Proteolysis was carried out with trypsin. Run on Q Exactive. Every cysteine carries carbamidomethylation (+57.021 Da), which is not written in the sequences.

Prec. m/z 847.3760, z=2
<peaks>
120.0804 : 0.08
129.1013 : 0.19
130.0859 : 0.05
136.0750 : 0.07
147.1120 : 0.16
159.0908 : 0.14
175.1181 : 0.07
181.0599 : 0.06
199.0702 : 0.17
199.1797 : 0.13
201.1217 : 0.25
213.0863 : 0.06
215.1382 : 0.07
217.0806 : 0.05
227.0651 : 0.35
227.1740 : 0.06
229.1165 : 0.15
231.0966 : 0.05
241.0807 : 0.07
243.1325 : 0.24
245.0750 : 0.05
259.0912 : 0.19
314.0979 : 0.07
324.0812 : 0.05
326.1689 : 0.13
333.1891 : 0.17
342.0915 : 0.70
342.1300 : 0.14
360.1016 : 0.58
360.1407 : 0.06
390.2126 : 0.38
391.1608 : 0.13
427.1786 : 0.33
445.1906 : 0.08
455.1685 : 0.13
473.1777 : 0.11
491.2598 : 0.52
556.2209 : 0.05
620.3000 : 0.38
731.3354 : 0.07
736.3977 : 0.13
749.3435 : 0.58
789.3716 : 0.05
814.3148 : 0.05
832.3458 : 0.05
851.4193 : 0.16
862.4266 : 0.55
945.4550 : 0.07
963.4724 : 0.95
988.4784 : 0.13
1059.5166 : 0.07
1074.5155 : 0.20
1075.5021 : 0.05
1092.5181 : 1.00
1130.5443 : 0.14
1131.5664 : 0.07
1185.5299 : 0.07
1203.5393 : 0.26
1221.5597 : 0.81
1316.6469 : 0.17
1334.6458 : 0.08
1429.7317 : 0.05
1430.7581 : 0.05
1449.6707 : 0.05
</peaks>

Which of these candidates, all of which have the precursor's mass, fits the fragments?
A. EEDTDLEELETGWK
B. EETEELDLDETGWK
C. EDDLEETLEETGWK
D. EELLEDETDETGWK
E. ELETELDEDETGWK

Best fit: C

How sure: 99%
Peak labels: 1092.5181: y9+, 963.4724: y8+, 1221.5597: y10+, 342.0915: b3-H2O+, 360.1016: b3+, 749.3435: y6+, 862.4266: y7+, 491.2598: y4+, 620.3000: y5+, 390.2126: y3+, 227.0651: b2-H2O+, 1203.5393: y10-H2O+, 201.1217: internal DL-CO, 243.1325: internal LE, 1074.5155: y9-H2O+, 129.1013: y1-H2O+, 259.0912: internal EE, 333.1891: y2+, 147.1120: y1+, 229.1165: internal DL, 159.0908: imm W, 342.1300: internal EET-H2O, 1334.6458: y11+, 731.3354: y6-H2O+, 241.0807: internal EE-H2O, 215.1382: internal TL, 945.4550: y8-H2O+, 213.0863: internal ET-H2O, 360.1407: internal EET, 217.0806: a2+, 231.0966: internal ET, 1075.5021: y9-NH3+, 245.0750: b2+, 1449.6707: y12+, 814.3148: b7-H2O+, 130.0859: y1-NH3+